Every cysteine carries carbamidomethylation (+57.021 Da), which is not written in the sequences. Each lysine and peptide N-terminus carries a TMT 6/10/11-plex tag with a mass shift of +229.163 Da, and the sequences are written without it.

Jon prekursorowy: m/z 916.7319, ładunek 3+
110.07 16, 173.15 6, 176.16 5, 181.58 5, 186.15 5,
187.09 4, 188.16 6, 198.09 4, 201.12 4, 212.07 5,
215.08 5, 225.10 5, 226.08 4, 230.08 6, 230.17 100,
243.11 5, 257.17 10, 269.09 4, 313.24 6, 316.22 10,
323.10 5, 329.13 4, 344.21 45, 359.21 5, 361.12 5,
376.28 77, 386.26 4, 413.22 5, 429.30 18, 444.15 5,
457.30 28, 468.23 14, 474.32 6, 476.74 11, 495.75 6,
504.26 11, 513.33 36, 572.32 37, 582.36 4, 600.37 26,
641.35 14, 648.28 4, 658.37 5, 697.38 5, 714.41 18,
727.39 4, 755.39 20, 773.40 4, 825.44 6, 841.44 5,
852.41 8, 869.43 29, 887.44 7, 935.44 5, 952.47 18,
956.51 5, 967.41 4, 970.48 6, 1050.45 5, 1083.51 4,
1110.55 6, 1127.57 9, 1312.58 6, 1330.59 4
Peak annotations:
| m/z | ion |
|---|---|
| 110.07 | imm H |
| 225.10 | internal-SH |
| 230.08 | internal-ND |
| 230.17 | whole tag |
| 243.11 | internal-NQ |
| 257.17 | y2(2+) |
| 316.22 | a1 |
| 344.21 | b1 |
| 361.12 | internal-MND |
| 376.28 | y1 |
| 413.22 | y5-NH3(2+) |
| 429.30 | a2 |
| 457.30 | b2 |
| 513.33 | y2 |
| 572.32 | b3 |
| 582.36 | y3-H2O |
| 600.37 | y3 |
| 641.35 | b4-H3PO4 |
| 697.38 | y4-NH3 |
| 714.41 | y4 |
| 755.39 | b5-H3PO4 |
| 825.44 | y5-NH3 |
| 869.43 | b6-H3PO4 |
| 956.51 | y6 |
| 967.41 | b6 |
| 1050.45 | b7-H3PO4 |
| 1110.55 | y8-NH3 |
| 1127.57 | y8 |
Best match: NIDS[Phospho]NNT[Phospho]MNDLGNNQNSHK (0.99)
Elemental formula: C98[13C]8H174N32[15N]2O45P2S | Theoretical neutral mass: 2747.1777 Da | Backbone bonds with an ion: 10 of 18

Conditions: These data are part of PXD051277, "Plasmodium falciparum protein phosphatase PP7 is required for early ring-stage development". In terms of species, the sample is from Plasmodium falciparum 3D7. Digestion: trypsin. Acquired on Orbitrap Eclipse with HCD.